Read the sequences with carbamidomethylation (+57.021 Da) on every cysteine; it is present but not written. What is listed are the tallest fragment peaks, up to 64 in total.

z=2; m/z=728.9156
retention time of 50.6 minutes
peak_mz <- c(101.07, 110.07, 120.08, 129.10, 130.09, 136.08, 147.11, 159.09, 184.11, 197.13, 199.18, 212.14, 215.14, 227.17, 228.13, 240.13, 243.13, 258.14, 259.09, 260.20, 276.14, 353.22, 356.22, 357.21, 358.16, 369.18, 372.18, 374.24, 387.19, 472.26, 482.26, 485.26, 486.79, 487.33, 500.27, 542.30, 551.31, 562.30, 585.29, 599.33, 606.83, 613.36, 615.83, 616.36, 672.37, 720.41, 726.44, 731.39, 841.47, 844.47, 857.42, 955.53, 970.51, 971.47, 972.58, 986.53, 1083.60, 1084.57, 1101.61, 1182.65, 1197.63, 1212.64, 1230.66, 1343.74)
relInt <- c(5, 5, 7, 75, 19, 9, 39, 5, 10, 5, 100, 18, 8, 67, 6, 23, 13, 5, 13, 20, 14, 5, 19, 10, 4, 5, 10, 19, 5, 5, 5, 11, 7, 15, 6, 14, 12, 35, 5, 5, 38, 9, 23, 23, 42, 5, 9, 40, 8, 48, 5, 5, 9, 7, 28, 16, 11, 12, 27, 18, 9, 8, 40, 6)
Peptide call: ILEEKIDELNLK (secure, 99%)
Theoretical neutral mass: 1455.8185 Da | Intensity explained: 82% | Bond coverage: 11 of 11 | Protein: Centrosomal protein of 135 kDa (CEP135, Q66GS9) | Observed mass: 1455.817 Da
Marked peaks: 199.18 (a2), 129.10 (y1-H2O), 227.17 (b2), 844.47 (y7), 672.37 (y11^2), 1230.66 (y10), 731.39 (y6), 147.11 (y1), 606.83 (y10-H2O^2), 972.58 (y8), 1101.61 (y9), 615.83 (y10^2), 240.13 (int(EK-H2O)), 616.36 (y5), 260.20 (y2), 130.09 (y1-NH3), 356.22 (b3), 374.24 (y3), 487.33 (y4), 542.30 (b9^2), 243.13 (int(LE)), 259.09 (int(EE)), 551.31 (y9^2), 1083.60 (b9), 485.26 (b4), 357.21 (y3-NH3), 372.18 (int(LEE)), 970.51 (b8), 613.36 (b5), 1197.63 (b10), 726.44 (b6), 841.47 (b7), 215.14 (int(LE-CO)), 1212.64 (y10-H2O), 486.79 (y8^2), 1343.74 (y11), 500.27 (int(LEEK)), 228.13 (int(LN)), 369.18 (int(EEK-H2O)), 387.19 (int(EEK)), 720.41 (p-NH3^2), 258.14 (int(EK)), 358.16 (int(IDE))

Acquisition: Organism of origin: Homo sapiens. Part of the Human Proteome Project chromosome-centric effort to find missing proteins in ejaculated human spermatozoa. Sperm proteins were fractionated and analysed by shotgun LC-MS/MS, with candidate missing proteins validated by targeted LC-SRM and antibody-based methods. Sample conditions: material: ejaculated spermatozoa. Digestion was done with trypsin. The spectra were recorded with HCD fragmentation.